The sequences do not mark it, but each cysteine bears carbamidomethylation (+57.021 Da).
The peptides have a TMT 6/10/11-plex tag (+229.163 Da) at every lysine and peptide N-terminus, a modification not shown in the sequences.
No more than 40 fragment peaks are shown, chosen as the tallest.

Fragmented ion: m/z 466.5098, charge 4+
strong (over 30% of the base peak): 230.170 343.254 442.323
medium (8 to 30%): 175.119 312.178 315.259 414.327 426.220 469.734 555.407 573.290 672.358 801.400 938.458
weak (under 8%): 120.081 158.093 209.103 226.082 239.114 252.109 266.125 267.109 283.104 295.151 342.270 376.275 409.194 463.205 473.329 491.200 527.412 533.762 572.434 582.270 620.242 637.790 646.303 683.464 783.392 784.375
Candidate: IVLQNGAHEVFNHR (near certain)
Chemical formula: C80[13C]4H132N25[15N]O22; Precursor error: -0.7 ppm; Share of listed intensity explained: 91%; Cleavages seen: 12 of 13; From protein: Quinone oxidoreductase (CRYZ, Q08257); Residues: 188-201; Protein's organism: Homo sapiens; Neutral mass: 1862.010 Da; Residues whose order the peaks leave open: G6-A7
Peak labels:
442.323 b2
343.254 b1
230.170 whole tag
801.400 y6
672.358 y5
555.407 b3
315.259 a1
573.290 y4
175.119 y1
938.458 y7
469.734 y7 2+
414.327 a2
426.220 y3
312.178 y2
267.109 HE internal
120.081 immonium F
646.303 y11-NH3 2+
409.194 y3-NH3
533.762 y9 2+
239.114 HE-CO internal
784.375 y6-NH3
158.093 y1-NH3
582.270 y10-NH3 2+
266.125 GAH internal
209.103 AH internal
783.392 y6-H2O
295.151 y2-NH3
527.412 a3
683.464 b4
252.109 NH internal

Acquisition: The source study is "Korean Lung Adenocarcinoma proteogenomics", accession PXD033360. Biological source: Homo sapiens. Experimental condition: material: lung tissue; clinical group: never-smoker lung adenocarcinoma without EGFR or ALK alteration; extract: tryptic peptides, high-pH reversed-phase fraction, global proteome; fraction: 10. Protein digestion was performed with trypsin. Acquired on Q Exactive with HCD.